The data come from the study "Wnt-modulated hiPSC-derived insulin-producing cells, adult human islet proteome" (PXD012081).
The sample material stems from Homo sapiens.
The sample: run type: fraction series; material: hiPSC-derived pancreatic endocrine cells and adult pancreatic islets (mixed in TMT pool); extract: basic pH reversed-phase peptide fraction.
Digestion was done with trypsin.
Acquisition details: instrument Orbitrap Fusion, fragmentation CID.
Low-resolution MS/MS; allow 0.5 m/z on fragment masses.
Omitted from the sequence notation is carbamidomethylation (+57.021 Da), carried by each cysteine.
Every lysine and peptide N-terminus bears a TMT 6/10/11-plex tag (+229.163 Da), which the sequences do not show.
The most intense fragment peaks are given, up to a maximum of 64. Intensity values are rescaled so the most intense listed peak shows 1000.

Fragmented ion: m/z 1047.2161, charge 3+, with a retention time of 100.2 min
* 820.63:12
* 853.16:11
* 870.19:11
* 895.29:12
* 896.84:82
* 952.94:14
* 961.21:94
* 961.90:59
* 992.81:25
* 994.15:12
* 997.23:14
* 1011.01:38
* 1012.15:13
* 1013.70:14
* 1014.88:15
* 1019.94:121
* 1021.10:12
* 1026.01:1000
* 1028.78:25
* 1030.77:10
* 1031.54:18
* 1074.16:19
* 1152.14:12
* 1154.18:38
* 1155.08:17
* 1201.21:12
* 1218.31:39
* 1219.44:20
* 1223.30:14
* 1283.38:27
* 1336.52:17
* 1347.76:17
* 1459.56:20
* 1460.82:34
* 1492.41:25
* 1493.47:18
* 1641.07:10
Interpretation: TNETGYQEAIVKEPEINTTLQM[Oxidation]R
Assignment confidence: 90%
Modified residues: oxidation on M22
Mass error: -0.3 ppm
Matched intensity: 13%
Backbone bonds with an ion: 3 of 22
Precursor neutral mass: 3138.626 Da
Residues the ladder does not order: T1-E3, T4-K12, P14-R23
Explained peaks:
1218.31: y10
1283.38: y20(2+)
896.84: b12(2+)
961.21: b13(2+)
1219.44: y10+i